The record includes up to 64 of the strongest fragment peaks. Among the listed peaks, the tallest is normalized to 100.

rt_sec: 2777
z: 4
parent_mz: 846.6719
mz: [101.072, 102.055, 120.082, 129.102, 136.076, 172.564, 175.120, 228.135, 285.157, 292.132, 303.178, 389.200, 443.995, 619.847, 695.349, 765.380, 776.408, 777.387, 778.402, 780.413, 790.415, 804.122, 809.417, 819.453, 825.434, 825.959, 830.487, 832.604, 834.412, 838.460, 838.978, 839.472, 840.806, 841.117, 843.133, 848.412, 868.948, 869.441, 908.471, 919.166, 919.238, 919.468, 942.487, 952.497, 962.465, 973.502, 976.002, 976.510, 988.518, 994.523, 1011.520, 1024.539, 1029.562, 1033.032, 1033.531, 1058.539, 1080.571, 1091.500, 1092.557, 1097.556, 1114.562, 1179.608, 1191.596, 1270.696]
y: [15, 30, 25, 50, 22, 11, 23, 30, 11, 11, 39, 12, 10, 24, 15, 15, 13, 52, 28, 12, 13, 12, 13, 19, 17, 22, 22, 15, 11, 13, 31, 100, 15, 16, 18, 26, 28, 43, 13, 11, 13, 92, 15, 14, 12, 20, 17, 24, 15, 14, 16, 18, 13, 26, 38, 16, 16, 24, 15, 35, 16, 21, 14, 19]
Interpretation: VQGAYLSDQEVENLTSFLREQAQPVYDQR, probability 0.99
Precursor mass error: +4.6 ppm | Explained intensity: 43% | Bonds covered: 15 of 28 | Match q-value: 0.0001 | Source protein: DNA segregation ATPase FtsK/SpoIIIE, S-DNA-T family (SAMN02745219_00374, A0A1M6BB59) | Residues: 638-666 | Observed mass: 3382.658 Da | Stretches of unproven order: V1-Q2, A4-D8, F17-L18, R19-Q23, P24-D27
Labelled peaks:
y15²⁺	919.468
y6	777.387
y2	303.178
y17²⁺ iso1	1033.531
y18²⁺	1097.556
imm E	102.055
b2	228.135
y14²⁺	868.948
y17²⁺	1033.032
imm F	120.082
y16²⁺ iso1	976.510
b10	1091.500
y1	175.120
imm Y	136.076
y16²⁺	976.002
y13²⁺	825.434
y11²⁺	695.349
imm Q	101.072
b9	962.465
y6²⁺	389.200
b8	834.412
b3	285.157
internal GAY	292.132

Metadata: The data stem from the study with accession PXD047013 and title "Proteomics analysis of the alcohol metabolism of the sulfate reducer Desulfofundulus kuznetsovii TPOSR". Material from Desulfofundulus sp. TPOSR was analysed. Experimental condition: strain: TPOSR (DSM 110707); genome: GCF_011393055.1; material: cells; treatment: lactate (20 mM) as electron donor; time: mid-exponential phase. The peptides result from digestion with trypsin. MS2 spectra: HCD, acquired on Orbitrap Exploris 480.